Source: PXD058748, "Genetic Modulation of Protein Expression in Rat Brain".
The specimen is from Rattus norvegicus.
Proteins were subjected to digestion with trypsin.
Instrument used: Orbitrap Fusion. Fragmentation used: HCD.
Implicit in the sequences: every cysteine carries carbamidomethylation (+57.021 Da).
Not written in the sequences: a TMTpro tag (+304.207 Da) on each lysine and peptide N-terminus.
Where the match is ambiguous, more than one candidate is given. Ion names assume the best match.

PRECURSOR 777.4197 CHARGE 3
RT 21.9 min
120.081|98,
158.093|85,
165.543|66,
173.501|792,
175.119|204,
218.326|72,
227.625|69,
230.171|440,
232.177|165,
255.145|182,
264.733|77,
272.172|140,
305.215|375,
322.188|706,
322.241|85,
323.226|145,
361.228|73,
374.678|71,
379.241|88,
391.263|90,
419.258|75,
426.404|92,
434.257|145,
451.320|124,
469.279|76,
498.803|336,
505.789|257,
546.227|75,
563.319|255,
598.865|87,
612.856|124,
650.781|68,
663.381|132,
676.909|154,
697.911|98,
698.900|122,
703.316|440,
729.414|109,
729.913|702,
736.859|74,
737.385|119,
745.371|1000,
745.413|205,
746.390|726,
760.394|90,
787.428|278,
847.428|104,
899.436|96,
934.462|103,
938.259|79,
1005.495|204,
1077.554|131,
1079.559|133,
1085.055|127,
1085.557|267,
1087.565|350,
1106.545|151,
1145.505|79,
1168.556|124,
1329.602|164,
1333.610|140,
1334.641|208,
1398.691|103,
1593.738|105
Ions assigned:
  158.093 y1-NH3
  175.119 y1
  255.145 y2-NH3
  272.172 y2
  305.215 whole tag
  498.803 b4++
  563.319 b5++
  612.856 b6++
  663.381 b7++
  698.900 b8++
  760.394 y8
  847.428 y9
  934.462 y10
  1005.495 y11
  1106.545 y12
  1593.738 y17
Shortlist:
- KGSDEVTASSAATGTSPR (99%)
Monoisotopic mass: 2329.2371 Da